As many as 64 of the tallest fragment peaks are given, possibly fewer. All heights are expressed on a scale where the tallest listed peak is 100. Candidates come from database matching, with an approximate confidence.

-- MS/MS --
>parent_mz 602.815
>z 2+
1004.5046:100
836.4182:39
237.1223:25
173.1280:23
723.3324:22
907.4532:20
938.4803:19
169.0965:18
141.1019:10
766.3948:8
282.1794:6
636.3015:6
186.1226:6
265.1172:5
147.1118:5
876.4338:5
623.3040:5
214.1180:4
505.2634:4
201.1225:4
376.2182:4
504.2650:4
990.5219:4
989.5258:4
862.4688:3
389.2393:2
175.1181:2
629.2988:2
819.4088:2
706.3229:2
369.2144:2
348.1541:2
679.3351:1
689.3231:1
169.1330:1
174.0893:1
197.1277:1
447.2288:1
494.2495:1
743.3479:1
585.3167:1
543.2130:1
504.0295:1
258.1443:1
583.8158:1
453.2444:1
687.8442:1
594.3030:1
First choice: SIPALSMETQK
Reliability: 99%
Modifications: none
Calculated monoisotopic mass: 1203.6169 Da
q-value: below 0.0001
Precursor neutral mass: 1203.615 Da
Annotation: y1+ at 147.1118, y3+ at 376.2182, y4+ at 505.2634, y5+ at 636.3015, y6+ at 723.3324, y7+ at 836.4182, y8+ at 907.4532, y9+ at 1004.5046, b2+ at 201.1225, b4+ at 369.2144, y2-NH3+ at 258.1443, y9-NH3++ at 494.2495, a2+ at 173.1280, parent-NH3++ at 594.3030, internal PA-CO at 141.1019, internal PA at 169.0965, internal IPA at 282.1794, internal PALSME at 629.2988

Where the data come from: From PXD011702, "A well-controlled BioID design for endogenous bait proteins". The analysed material came from Homo sapiens. Experimental condition: strain: HCT116; material: cells; treatment: doxorubicin and biotin; dose: doxorubicin 1 µM; biotin 50 µM; time: 24 h; medium: McCoy's 5A with dialyzed FBS; extract: streptavidin enrichment of biotinylated proteins. Cleavage enzyme: trypsin. Tandem mass spectra were obtained on Q Exactive. Where isotope peaks gave a fragment's charge, it was converted to its singly charged m/z.